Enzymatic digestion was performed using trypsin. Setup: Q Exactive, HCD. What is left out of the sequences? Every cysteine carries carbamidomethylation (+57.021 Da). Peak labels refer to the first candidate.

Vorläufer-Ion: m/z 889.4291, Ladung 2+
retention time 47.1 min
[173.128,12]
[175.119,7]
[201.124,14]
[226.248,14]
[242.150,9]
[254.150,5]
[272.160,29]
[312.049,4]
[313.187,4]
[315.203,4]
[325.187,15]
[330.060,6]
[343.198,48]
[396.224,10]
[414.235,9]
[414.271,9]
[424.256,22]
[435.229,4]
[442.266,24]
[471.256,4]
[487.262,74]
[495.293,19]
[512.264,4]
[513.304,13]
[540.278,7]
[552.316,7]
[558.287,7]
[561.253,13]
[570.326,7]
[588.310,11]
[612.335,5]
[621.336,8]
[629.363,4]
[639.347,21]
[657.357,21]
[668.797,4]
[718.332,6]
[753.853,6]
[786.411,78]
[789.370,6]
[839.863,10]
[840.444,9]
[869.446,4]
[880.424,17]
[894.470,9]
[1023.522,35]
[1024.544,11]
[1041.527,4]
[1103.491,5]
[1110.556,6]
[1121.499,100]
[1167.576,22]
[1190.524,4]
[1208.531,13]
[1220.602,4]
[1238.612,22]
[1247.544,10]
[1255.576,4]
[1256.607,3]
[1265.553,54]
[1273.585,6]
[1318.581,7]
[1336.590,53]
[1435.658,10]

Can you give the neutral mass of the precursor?
The calculation (m/z − 1.00728) × 2 returns 1776.844 Da.

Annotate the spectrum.
y1 +R at 175.119, y5 at 487.262, y6 +T at 588.310, y8 +PT at 786.411, y11 +PGT(+79.97) at 1121.499, y11²⁺ at 561.253, y12 +S at 1208.531, y13 +G at 1265.553, y14 +A at 1336.590, y14²⁺ at 668.797, y15 +V at 1435.658, y15²⁺ at 718.332, y16²⁺ +A at 753.853, y17²⁺ +A at 789.370, b2 +TV at 201.124, b3 +A at 272.160, b4 +A at 343.198, b5 +V at 442.266, b6 +A at 513.304, b7 +G at 570.326, b8 +S at 657.357, y9-H3PO4 at 869.446, y9-H3PO4²⁺ at 435.229, y11-H3PO4 at 1023.522, y11-H2O at 1103.491, y11-H3PO4²⁺ at 512.264, y12-H3PO4 at 1110.556, y13-H3PO4 at 1167.576, y13-H2O at 1247.544, y14-H3PO4 at 1238.612, y14-H2O at 1318.581, b3-H2O at 254.150, b4-H2O at 325.187, b5-H2O at 424.256, b6-H2O at 495.293, b7-H2O at 552.316, b8-H2O at 639.347, b11-H3PO4 at 894.470, b14-H2O at 1273.585, a2 at 173.128, a4 at 315.203, a5 at 414.271, a8 at 629.363, prec-H3PO4²⁺ at 840.444, prec-H2O²⁺ at 880.424, internal VAA at 242.150, internal AAVA at 313.187

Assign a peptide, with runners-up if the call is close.
#1 TVAAVAGSPGT(+79.97)PTTPGSAR, probability 99%

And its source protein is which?
Dormancy-associated protein homolog 1 (DRMH1, P93017), residues 40 to 58 (other genes whose proteins hold it: 1).

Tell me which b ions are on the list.
b2, b3, b4, b5, b6, b7 and b8.

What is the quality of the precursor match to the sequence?
Calculation gives m/z 889.4276, hence an error of +1.6 ppm.